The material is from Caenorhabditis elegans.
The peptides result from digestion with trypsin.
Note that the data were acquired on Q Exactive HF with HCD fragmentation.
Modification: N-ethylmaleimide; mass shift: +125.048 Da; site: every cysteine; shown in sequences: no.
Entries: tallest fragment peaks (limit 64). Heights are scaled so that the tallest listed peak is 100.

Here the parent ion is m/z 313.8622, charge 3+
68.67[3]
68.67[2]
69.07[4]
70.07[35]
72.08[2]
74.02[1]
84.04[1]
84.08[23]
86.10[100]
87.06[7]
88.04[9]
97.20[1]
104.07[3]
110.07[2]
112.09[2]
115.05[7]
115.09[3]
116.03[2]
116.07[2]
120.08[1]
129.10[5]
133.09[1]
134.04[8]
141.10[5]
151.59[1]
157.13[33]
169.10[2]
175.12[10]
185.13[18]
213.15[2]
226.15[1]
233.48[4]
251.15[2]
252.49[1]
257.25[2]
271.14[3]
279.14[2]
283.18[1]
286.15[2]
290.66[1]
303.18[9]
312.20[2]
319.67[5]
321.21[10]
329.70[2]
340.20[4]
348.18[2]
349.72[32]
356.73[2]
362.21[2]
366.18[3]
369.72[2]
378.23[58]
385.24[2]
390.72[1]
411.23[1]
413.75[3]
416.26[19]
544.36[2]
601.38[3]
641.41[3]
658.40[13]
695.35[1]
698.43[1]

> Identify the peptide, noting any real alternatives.
IAPK[GG]IQR, 98%

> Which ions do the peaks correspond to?
70.07 is imm. P; 84.04 is imm. Q-NH3; 86.10 is imm. L/I; 112.09 is imm. R-NH3; 141.10 is int. AP-CO; 157.13 is a2+; 169.10 is int. AP; 175.12 is y1+; 185.13 is b2+; 252.49 is y5+++; 286.15 is y2-NH3+; 303.18 is y2+; 312.20 is int. PK[GG]-CO; 329.70 is y4++; 340.20 is int. PK[GG]; 369.72 is y5-NH3++; 378.23 is y5++; 411.23 is int. APK[GG]; 413.75 is y6++; 416.26 is y3+; 658.40 is y4+